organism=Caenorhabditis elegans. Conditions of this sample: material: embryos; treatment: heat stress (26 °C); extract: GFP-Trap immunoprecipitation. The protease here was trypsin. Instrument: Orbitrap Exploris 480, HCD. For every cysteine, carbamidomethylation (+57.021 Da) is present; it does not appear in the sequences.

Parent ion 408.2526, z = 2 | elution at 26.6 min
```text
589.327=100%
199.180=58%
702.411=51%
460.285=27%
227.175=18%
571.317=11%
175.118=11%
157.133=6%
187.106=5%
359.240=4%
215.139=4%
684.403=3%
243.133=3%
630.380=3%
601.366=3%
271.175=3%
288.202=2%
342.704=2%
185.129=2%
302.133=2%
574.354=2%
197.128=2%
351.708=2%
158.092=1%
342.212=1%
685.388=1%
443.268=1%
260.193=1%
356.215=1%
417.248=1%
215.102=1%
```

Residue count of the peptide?
Peptide length = 7 residues.

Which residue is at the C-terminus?
Arginine (R)

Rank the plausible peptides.
1) ILETALR (near certain)

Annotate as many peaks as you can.
AL-CO internal = 157.133 | y(1)-NH3 = 158.092 | y(1) = 175.118 | AL internal = 185.129 | a(2) = 199.180 | LE-CO internal = 215.139 | b(2) = 227.175 | LE internal = 243.133 | y(2)-NH3 = 271.175 | y(2) = 288.202 | ETA internal = 302.133 | y(3)-NH3 = 342.212 | y(6)-H2O++ = 342.704 | y(6)++ = 351.708 | b(3) = 356.215 | y(3) = 359.240 | y(4) = 460.285 | y(5)-H2O = 571.317 | y(5) = 589.327 | y(6)-H2O = 684.403 | y(6)-NH3 = 685.388 | y(6) = 702.411

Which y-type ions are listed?
y1, y2, y3, y4, y5 and y6.